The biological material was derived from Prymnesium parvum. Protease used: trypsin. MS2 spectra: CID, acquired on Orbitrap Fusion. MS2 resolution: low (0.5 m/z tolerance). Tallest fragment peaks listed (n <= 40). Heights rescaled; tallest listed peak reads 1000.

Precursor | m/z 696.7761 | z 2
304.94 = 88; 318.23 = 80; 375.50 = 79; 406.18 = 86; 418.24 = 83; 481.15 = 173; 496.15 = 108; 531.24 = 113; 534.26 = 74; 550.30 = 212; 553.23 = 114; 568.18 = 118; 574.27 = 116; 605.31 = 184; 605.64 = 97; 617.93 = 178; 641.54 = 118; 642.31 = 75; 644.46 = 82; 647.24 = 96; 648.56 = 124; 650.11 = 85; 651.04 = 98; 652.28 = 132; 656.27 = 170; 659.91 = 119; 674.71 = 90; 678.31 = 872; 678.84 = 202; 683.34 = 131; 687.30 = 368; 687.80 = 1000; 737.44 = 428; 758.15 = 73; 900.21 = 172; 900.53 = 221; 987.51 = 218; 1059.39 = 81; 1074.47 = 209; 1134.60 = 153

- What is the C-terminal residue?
  The residue is arginine (R).

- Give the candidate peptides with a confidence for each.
  ASC(+57.02)SSYC(+57.02)DSSLR (prob. 0.99)

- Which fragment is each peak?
  687.80 → p-18^2+
737.44 → y6
900.53 → y7
987.51 → y8
1074.47 → y9
617.93 → y10^2+
656.27 → b6
406.18 → b4
375.50 → y3